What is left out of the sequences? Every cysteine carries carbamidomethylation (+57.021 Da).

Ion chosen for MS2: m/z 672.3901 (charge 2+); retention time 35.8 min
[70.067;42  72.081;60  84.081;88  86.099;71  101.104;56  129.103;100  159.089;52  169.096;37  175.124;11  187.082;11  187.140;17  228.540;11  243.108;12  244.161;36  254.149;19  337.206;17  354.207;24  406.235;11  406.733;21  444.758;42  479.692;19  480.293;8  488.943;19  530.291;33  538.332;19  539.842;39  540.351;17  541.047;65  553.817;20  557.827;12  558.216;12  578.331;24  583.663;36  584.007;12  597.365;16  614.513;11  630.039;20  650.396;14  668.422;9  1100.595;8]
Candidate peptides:
1) KTWFIAAGPKPK, 0.90
Calculated monoisotopic mass: 1342.7761 Da; Precursor error: -7.8 ppm; Cleavages seen: 3 of 11; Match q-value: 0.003; Protein: Uncharacterized protein (BOLC9T55136H, A0A3P6DF70); Residues: 123-134; Organism: Brassica oleracea
Fragment annotation: 129.103 y1-H2O | 84.081 Imm-K-NH3 | 86.099 Imm-L/I | 159.089 Imm-W | 70.067 Imm-P | 244.161 y2 | 597.365 y6 | 557.827 y10 2+

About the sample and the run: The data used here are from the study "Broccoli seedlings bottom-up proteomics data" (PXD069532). Origin (species): Brassica oleracea var. italica. Bottom-up proteomics of broccoli seedlings pre-treated with a biostimulant and then exposed to salt stress. Three replicates per treatment were analysed. Protein extraction, Bradford quantification, in-gel/trypsin digestion; peptides separated on Agilent AdvanceBio Peptide Mapping column (water/acetonitrile/formic acid gradient) with Agilent 1290 HPLC coupled to 6550 iFunnel Q-TOF, ESI MS/MS. Enzyme: trypsin. Setup: 6550 iFunnel Q-TOF LC/MS, HCD.